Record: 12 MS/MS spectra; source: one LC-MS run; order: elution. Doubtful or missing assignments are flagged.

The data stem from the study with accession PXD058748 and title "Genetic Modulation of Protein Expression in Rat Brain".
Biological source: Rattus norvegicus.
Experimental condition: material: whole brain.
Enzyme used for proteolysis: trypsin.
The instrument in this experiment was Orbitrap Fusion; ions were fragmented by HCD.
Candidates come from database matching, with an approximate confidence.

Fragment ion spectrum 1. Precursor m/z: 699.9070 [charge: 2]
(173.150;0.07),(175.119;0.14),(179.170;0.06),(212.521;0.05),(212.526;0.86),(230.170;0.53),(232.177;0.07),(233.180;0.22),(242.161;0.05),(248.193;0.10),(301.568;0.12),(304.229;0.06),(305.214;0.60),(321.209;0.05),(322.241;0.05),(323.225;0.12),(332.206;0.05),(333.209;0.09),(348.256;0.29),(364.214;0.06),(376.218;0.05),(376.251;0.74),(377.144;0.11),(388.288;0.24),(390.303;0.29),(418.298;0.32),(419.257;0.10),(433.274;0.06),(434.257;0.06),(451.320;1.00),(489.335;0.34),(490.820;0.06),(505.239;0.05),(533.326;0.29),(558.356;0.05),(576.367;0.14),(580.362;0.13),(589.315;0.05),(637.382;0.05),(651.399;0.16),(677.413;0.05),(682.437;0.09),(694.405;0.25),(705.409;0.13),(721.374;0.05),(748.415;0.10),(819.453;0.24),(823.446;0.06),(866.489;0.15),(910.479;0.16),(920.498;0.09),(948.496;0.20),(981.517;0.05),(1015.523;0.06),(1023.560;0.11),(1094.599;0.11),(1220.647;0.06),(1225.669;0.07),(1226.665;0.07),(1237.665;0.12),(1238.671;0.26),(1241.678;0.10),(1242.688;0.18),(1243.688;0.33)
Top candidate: (tmtpro)-ALSENEK(tmtpro) (strong, 90%)
Backbone bonds with an ion: 6 of 6
Peaks accounted for: {"y1": 451.320, "b1": 376.251, "whole tag": 305.214, "b2": 489.335, "a1": 348.256, "y3": 694.405, "b5": 819.453, "b6": 948.496, "y5": 910.479, "b3": 576.367, "b4": 705.409, "y2": 580.362, "y6": 1023.560, "a6": 920.498, "y4": 823.446, "b3-H2O": 558.356, "a4": 677.413}

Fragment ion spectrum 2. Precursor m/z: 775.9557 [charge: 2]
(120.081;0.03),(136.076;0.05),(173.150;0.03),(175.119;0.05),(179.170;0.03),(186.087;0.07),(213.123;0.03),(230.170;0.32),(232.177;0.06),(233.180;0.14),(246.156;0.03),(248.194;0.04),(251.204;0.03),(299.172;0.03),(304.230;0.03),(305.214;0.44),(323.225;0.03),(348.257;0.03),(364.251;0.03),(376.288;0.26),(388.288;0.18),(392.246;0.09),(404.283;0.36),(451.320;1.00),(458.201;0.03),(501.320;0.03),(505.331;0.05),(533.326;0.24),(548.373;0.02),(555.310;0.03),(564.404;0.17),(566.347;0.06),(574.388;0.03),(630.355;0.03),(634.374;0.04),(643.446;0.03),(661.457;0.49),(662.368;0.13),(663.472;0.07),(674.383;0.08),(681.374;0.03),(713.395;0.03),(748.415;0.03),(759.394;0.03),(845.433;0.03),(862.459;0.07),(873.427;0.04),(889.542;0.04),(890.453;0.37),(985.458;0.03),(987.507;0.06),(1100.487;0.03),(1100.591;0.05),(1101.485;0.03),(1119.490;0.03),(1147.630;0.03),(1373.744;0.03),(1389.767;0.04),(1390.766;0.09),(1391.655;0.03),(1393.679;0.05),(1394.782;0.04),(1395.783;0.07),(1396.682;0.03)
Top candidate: (tmtpro)-VEENNPLK(tmtpro) (strong, 85%)
Backbone bonds with an ion: 6 of 7
Peaks accounted for: {"y1": 451.320, "y3": 661.457, "whole tag": 305.214, "b5": 890.453, "b1": 404.283, "a1": 376.288, "b2": 533.326, "y2": 564.404, "b3": 662.368, "a5": 862.459, "b6": 987.507, "b7": 1100.591, "a2": 505.331, "b5-NH3": 873.427, "y5": 889.542, "a3": 634.374, "y7": 1147.630, "y3-H2O": 643.446}

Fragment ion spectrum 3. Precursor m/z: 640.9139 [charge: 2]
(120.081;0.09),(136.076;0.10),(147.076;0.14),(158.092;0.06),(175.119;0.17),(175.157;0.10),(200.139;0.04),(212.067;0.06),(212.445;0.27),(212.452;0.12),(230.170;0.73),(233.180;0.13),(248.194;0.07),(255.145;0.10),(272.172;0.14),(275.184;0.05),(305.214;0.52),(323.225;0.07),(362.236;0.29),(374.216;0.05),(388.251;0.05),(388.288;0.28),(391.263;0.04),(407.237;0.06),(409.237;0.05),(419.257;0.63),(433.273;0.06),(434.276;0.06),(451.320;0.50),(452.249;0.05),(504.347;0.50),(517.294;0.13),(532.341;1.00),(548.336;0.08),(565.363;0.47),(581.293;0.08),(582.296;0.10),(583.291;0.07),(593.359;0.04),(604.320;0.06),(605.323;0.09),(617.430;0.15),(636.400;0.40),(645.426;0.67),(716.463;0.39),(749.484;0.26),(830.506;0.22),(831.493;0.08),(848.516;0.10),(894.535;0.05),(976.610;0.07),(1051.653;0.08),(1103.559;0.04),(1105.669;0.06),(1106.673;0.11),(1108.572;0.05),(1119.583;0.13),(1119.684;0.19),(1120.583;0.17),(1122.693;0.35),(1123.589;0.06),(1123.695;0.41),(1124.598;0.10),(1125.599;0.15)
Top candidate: (tmtpro)-GGILANK(tmtpro) (very strong, 99%)
Backbone bonds with an ion: 6 of 6
Peaks accounted for: {"b3": 532.341, "b4": 645.426, "b2": 419.257, "whole tag": 305.214, "a3": 504.347, "y1": 451.320, "y2": 565.363, "y3": 636.400, "b5": 716.463, "b1": 362.236, "y4": 749.484, "b6": 830.506, "a4": 617.430, "y2-NH3": 548.336, "a2": 391.263}

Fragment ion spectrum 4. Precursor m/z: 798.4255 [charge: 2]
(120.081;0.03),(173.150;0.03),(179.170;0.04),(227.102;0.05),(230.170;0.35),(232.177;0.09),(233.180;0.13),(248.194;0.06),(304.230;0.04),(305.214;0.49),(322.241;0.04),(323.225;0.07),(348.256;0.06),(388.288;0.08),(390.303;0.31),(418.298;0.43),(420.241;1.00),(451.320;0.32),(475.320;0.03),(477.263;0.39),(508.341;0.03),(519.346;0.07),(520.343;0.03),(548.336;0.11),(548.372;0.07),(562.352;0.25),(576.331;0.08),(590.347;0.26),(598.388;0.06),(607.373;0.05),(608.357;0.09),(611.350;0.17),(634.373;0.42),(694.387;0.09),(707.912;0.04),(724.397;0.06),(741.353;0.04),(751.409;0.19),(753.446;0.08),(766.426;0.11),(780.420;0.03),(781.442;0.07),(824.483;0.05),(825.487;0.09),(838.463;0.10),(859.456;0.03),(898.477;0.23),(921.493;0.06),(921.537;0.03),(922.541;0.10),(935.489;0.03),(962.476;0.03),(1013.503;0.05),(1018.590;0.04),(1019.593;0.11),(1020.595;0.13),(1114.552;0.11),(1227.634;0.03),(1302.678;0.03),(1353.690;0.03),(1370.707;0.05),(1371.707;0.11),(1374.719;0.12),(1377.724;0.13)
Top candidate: (tmtpro)-ITDFGM(ox)C(cam)K(tmtpro) (very strong, 99%)
Backbone bonds with an ion: 7 of 7
Peaks accounted for: {"whole tag": 305.214, "b1": 418.298, "b3": 634.373, "y1": 451.320, "a1": 390.303, "y5-CH4SO": 898.477, "y4-CH4SO": 751.409, "y2": 611.350, "p-CH4SO++": 766.426, "y7-CH4SO": 1114.552, "b5": 838.463, "y3-CH4SO": 694.387, "a4": 753.446, "b2": 519.346, "b4": 781.442, "y6-CH4SO": 1013.503, "y3-NH3": 741.353, "Imm-F": 120.081, "y5": 962.476}

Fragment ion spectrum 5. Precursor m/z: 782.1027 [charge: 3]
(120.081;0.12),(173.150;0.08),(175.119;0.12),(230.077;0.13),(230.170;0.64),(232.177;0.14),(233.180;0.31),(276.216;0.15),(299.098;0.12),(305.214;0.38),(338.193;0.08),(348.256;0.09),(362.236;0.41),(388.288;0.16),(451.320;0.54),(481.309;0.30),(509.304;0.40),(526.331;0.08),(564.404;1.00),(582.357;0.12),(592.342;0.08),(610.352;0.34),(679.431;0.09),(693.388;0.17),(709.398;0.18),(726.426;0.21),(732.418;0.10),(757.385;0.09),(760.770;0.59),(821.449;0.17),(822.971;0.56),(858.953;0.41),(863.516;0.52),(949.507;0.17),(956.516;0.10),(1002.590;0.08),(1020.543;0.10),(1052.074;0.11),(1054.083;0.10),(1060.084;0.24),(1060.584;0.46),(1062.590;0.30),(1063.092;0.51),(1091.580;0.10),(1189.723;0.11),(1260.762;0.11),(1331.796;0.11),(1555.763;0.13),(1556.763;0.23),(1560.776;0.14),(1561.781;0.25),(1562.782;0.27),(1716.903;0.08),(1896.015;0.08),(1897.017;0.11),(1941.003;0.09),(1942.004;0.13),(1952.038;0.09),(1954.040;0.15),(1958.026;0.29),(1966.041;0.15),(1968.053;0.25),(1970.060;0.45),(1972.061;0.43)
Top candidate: (tmtpro)-GFTM(ox)QQAAGLRPSDLK(tmtpro) (very strong, 99%)
Backbone bonds with an ion: 11 of 15
Peaks accounted for: {"y2": 564.404, "p-CH4SO+++": 760.770, "y1": 451.320, "y5": 863.516, "b1": 362.236, "b2": 509.304, "whole tag": 305.214, "b3": 610.352, "a2": 481.309, "b6-CH4SO": 949.507, "b4-CH4SO": 693.388, "b5-CH4SO": 821.449, "y15-NH3": 1966.041, "Imm-F": 120.081, "a3": 582.357, "y10": 1331.796, "y9": 1260.762, "y8": 1189.723, "b8-CH4SO": 1091.580, "b7-CH4SO": 1020.543, "b4": 757.385, "y3": 679.431, "b14-CH4SO": 1716.903, "y6-NH3": 1002.590, "b3-H2O": 592.342}

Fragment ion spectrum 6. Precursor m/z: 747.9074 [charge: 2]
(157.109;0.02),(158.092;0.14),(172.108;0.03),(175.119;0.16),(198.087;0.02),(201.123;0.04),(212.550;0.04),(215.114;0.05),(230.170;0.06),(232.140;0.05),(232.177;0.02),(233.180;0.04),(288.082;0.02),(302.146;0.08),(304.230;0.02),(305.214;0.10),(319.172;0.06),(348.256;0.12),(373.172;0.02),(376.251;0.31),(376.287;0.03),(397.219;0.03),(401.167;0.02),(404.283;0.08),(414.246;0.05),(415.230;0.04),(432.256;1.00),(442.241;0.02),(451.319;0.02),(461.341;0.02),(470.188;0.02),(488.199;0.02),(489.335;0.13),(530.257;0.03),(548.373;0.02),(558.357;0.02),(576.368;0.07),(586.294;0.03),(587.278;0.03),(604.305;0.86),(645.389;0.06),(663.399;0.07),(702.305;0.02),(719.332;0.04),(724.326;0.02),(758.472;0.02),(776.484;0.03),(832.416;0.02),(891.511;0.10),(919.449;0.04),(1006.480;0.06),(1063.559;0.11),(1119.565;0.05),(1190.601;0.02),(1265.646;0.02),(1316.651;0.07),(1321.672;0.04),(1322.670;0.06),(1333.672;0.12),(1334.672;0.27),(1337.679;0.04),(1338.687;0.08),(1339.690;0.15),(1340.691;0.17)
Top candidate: (tmtpro)-ALSSINGNMQR (moderate, 80%)
Peaks accounted for: {"b1": 376.251, "y1": 175.119, "y1-NH3": 158.092, "b2": 489.335, "a1": 348.256, "whole tag": 305.214, "b3": 576.368, "b4": 663.399, "b4-H2O": 645.389, "y9": 1006.480, "y10": 1119.565, "y6": 719.332, "y8": 919.449, "b5": 776.484, "a2": 461.341, "b5-H2O": 758.472, "b3-H2O": 558.357, "y6-NH3": 702.305, "y7": 832.416, "y1-H2O": 157.109, "a3": 548.373}

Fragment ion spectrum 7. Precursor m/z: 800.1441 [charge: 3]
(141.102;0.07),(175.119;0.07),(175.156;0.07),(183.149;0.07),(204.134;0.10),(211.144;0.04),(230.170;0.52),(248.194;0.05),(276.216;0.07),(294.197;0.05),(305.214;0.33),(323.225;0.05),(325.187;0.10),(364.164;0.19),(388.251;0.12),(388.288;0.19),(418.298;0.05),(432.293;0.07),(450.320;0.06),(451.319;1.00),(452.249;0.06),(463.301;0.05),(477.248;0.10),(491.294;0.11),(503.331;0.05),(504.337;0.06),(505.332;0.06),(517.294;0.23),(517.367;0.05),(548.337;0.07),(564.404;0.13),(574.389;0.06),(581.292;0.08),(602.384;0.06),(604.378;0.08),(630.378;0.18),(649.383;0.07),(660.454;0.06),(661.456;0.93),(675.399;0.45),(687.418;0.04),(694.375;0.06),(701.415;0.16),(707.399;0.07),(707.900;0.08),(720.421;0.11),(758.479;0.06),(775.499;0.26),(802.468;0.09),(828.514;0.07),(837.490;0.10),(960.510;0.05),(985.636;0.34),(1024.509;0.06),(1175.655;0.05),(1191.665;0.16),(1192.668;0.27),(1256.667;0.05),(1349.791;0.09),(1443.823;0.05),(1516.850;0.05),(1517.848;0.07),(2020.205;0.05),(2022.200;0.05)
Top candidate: (tmtpro)-M(ox)EIATK(tmtpro)DPLNPIK(tmtpro) (very strong, 99%)
Backbone bonds with an ion: 8 of 12
Peaks accounted for: {"y1": 451.319, "y3": 661.456, "y6": 985.636, "whole tag": 305.214, "y4": 775.499, "b2-CH4SO": 517.294, "b3-CH4SO": 630.378, "b4-CH4SO": 701.415, "y2": 564.404, "y4++": 388.251, "int(ATK(tmtpro)D)": 720.421, "int(PLN)": 325.187, "b7-CH4SO": 1349.791, "b5-CH4SO": 802.468, "b7++ isotope": 707.900, "b2": 581.292, "b7++": 707.399, "int(TK(tmtpro)D)": 649.383, "b1": 452.249, "y4-NH3": 758.479, "b3": 694.375}

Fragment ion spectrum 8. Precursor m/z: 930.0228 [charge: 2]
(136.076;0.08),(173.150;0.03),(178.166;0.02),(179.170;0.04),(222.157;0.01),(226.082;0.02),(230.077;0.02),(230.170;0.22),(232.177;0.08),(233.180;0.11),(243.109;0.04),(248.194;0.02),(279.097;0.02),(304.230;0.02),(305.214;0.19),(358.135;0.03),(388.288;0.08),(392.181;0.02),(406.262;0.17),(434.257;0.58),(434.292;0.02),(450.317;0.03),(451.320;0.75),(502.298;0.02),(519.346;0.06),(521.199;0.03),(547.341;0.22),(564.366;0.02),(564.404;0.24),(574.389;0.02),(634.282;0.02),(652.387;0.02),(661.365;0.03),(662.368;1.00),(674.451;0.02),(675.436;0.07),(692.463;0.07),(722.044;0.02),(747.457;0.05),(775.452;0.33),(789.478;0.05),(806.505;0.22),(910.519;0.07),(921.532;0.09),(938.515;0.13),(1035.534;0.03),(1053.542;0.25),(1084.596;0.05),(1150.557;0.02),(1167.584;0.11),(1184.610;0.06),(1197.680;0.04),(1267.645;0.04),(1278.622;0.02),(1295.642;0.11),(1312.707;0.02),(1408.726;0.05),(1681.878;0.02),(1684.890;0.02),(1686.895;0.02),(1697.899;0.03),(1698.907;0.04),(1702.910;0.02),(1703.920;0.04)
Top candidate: (tmtpro)-ELDLYDNQIK(tmtpro) (very strong, 99%)
Backbone bonds with an ion: 9 of 9
Peaks accounted for: {"b3": 662.368, "y1": 451.320, "b1": 434.257, "b4": 775.452, "b6": 1053.542, "y2": 564.404, "y4": 806.505, "b2": 547.341, "whole tag": 305.214, "a1": 406.262, "b5": 938.515, "b7": 1167.584, "b8": 1295.642, "y5": 921.532, "Imm-Y": 136.076, "y3-NH3": 675.436, "a5": 910.519, "y3": 692.463, "a2": 519.346, "y4-NH3": 789.478, "a4": 747.457, "y6": 1084.596, "b9": 1408.726, "y7": 1197.680, "int(NQ)": 243.109, "a8": 1267.645, "b6-H2O": 1035.534, "int(DNQ)": 358.135, "int(YDNQ)": 521.199, "y3-H2O": 674.451, "b8-NH3": 1278.622, "int(DN)": 230.077, "int(DLY)": 392.181, "y8": 1312.707, "y1-NH3": 434.292, "int(YD)": 279.097, "b7-NH3": 1150.557}

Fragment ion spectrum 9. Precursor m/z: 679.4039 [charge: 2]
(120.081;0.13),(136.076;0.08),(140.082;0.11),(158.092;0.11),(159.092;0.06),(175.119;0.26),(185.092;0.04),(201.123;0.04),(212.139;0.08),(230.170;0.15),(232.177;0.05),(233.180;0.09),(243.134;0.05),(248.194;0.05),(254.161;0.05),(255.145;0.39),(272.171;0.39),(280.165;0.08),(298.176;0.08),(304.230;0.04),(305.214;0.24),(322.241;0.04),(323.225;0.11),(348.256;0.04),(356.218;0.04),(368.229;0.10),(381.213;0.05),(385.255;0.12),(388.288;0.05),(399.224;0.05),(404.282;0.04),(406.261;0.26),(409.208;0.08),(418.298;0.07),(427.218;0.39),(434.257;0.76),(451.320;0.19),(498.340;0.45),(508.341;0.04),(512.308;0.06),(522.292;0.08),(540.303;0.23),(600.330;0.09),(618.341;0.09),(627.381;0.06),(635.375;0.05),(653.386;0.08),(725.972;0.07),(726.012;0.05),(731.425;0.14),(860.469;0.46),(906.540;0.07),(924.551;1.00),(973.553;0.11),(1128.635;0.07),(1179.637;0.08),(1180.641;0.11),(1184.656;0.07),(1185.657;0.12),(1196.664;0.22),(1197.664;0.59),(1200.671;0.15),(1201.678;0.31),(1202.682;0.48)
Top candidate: (tmtpro)-EPSLEILPR (very strong, 99%)
Backbone bonds with an ion: 7 of 8
Peaks accounted for: {"y8": 924.551, "b1": 434.257, "b5": 860.469, "y4": 498.340, "y2-NH3": 255.145, "y2": 272.171, "int(PSLE)": 427.218, "a1": 406.261, "y1": 175.119, "whole tag": 305.214, "int(PSLEI)": 540.303, "b4": 731.425, "y3": 385.255, "b6": 973.553, "y1-NH3": 158.092, "y3-NH3": 368.229, "b3": 618.341, "b3-H2O": 600.330, "int(PSL-H2O)": 280.165, "int(PSLEIL)": 653.386, "int(PSL)": 298.176, "y8-H2O": 906.540, "y5": 627.381, "int(LE)": 243.134, "y2-H2O": 254.161, "int(SL)": 201.123, "int(PS)": 185.092, "int(LEI)": 356.218}

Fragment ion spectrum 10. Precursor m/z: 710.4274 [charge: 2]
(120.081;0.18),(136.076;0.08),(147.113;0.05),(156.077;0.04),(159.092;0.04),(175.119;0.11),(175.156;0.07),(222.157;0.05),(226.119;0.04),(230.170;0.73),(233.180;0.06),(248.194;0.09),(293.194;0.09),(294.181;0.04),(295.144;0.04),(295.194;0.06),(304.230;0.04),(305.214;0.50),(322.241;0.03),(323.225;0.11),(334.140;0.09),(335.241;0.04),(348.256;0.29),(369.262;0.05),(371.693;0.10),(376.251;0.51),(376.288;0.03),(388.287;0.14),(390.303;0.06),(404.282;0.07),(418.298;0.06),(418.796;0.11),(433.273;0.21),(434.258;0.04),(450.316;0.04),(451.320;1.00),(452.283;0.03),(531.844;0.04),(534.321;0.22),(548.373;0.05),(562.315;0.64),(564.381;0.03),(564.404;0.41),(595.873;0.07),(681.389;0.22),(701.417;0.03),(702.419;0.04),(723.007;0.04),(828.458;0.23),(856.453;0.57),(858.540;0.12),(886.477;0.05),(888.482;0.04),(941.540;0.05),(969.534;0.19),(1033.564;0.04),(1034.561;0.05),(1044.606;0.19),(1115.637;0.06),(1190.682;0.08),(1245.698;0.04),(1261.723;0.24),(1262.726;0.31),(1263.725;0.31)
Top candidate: (tmtpro)-AGEFFLK(tmtpro) (weak, 50%)
Peaks accounted for: {"y1": 451.320, "b3": 562.315, "b5": 856.453, "b1": 376.251, "whole tag": 305.214, "y2": 564.404, "a1": 348.256, "a5": 828.458, "a3": 534.321, "b2": 433.273, "y6": 1044.606, "b6": 969.534, "Imm-F": 120.081, "y4": 858.540, "int(GEF)": 334.140, "a6": 941.540, "int(FF)": 295.144, "p-H2O++": 701.417}

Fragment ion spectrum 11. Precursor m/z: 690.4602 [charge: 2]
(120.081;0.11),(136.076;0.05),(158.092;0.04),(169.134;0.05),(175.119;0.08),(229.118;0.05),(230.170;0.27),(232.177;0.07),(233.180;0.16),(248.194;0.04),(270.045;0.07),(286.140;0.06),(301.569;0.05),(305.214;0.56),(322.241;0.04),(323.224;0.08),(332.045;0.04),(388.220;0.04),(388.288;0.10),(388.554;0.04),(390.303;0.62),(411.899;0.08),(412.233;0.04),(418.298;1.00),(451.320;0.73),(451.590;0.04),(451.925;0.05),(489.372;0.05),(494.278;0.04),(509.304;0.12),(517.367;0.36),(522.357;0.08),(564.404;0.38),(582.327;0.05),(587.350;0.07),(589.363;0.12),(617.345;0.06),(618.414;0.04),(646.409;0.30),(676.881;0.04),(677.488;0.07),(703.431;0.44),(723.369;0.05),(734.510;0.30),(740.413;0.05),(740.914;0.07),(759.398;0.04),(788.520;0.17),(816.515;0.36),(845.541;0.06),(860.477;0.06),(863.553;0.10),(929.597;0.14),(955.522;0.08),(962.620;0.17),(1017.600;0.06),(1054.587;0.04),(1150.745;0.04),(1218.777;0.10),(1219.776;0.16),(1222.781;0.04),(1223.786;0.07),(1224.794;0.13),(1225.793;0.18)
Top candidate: (tmtpro)-IVEGILK(tmtpro) (strong, 90%)
Backbone bonds with an ion: 6 of 6
Peaks accounted for: {"b1": 418.298, "y1": 451.320, "a1": 390.303, "whole tag": 305.214, "b4": 703.431, "y2": 564.404, "b2": 517.367, "b5": 816.515, "b3": 646.409, "y4": 734.510, "a5": 788.520, "y6": 962.620, "b6": 929.597, "y5": 863.553, "y3": 677.488, "int(VEG)": 286.140, "y5-H2O": 845.541, "a2": 489.372, "int(VE)": 229.118, "a3": 618.414}

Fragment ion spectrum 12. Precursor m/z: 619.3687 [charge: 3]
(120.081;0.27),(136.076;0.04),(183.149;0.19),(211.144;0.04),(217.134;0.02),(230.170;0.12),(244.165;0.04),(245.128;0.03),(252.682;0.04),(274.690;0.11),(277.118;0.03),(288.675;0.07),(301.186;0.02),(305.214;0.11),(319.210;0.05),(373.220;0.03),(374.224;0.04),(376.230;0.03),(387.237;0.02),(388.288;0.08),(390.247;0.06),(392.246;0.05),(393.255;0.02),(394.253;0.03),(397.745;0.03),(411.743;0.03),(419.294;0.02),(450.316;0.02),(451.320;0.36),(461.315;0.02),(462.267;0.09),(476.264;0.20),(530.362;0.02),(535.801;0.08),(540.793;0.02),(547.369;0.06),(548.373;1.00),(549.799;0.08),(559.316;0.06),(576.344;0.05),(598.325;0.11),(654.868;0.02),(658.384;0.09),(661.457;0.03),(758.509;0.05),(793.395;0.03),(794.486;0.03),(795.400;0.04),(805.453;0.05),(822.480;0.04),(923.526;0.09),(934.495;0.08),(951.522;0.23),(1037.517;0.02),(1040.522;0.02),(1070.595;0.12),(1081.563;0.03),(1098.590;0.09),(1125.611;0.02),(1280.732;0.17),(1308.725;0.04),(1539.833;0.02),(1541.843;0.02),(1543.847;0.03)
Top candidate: (tmtpro)-RDVFEFPLPK(tmtpro) (very strong, 99%)
Backbone bonds with an ion: 8 of 9
Peaks accounted for: {"y2": 548.373, "y1": 451.320, "Imm-F": 120.081, "b5": 951.522, "b5++": 476.264, "int(PL-CO)": 183.149, "a8": 1280.732, "a6": 1070.595, "b7++": 598.325, "whole tag": 305.214, "y2++": 274.690, "b6": 1098.590, "b3-NH3": 658.384, "a5": 923.526, "b5-NH3": 934.495, "b6++": 549.799, "b2++": 288.675, "b2-NH3": 559.316, "y4": 758.509, "b2": 576.344, "b4-NH3": 805.453, "b4": 822.480, "b8": 1308.725, "int(PL)": 211.144, "b6-NH3": 1081.563, "a4": 794.486, "y3": 661.457, "b4++": 411.743, "int(FE)": 277.118, "int(FP)": 245.128, "y2-H2O": 530.362, "b1": 461.315, "b6-H2O++": 540.793, "b8++": 654.868, "int(FP-CO)": 217.134}